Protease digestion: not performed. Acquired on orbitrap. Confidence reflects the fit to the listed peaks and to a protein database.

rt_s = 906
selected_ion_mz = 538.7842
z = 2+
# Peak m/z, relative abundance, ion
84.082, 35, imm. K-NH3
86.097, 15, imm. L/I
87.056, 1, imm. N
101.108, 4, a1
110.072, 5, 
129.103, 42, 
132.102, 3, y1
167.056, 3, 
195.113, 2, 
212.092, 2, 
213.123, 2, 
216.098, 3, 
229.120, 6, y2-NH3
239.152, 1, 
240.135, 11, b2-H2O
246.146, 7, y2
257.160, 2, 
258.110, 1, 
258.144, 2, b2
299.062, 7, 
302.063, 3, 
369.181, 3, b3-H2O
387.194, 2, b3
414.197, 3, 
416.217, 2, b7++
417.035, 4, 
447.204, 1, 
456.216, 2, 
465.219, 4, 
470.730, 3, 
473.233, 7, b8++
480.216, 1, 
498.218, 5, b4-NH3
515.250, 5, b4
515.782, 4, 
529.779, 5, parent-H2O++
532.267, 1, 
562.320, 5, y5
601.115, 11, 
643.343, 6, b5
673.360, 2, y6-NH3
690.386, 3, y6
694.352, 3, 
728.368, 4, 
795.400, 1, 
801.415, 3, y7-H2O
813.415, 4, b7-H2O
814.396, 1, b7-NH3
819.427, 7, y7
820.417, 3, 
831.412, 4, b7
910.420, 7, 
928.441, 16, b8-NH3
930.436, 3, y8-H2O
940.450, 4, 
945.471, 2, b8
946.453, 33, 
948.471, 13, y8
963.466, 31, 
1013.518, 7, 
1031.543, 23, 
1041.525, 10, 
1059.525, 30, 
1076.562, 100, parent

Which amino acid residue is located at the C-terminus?
L/I (leucine or isoleucine).

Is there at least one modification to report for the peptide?
Negative.

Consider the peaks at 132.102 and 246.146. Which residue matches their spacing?
The gap comes to 114.044. The residue that fits is asparagine (N), residue mass 114.043.

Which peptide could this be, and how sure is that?
1. KEEQKSTNI (very high)